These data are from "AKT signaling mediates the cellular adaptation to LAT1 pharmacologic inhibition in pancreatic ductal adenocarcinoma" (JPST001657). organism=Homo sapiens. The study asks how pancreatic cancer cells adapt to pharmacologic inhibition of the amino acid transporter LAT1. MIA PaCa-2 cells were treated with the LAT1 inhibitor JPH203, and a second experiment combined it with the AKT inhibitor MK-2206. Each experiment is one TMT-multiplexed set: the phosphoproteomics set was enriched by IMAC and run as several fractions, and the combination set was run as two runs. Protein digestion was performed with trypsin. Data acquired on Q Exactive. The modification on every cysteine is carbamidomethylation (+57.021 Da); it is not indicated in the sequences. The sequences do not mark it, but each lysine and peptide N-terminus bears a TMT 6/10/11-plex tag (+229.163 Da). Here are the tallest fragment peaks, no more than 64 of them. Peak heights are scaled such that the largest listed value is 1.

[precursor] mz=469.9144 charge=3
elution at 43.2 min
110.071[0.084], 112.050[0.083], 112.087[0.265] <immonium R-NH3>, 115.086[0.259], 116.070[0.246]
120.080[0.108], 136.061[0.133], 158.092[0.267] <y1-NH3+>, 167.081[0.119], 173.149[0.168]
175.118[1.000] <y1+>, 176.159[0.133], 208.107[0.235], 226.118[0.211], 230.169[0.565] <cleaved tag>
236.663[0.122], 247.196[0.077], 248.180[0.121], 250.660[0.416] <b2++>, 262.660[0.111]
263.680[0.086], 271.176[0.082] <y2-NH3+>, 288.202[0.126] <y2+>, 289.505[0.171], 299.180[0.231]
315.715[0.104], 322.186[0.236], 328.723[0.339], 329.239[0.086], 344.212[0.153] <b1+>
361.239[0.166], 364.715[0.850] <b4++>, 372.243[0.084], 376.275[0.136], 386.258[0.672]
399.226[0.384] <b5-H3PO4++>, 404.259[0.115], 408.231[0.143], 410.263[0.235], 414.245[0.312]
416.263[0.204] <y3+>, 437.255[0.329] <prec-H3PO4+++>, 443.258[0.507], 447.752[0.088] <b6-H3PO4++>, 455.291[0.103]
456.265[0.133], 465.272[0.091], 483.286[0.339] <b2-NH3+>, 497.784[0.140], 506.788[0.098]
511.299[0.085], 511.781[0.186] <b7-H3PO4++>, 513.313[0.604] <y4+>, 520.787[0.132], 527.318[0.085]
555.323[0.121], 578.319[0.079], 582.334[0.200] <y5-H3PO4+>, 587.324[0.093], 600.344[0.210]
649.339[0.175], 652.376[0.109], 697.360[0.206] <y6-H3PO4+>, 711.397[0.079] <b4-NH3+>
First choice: NRLDS[+79.9663]PQIR
Certainty: confident
Alternative assignments: n/a
Mods: phosphorylation on S5 | Molecular formula: C53[13C]4H100N18[15N]O20P | Calculated monoisotopic mass: 1406.7234 Da | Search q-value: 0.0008 | From protein: SLIT-ROBO Rho GTPase-activating protein 2 (SRGAP2, O75044) | Location: 912-920 | Neutral mass: 1406.721 Da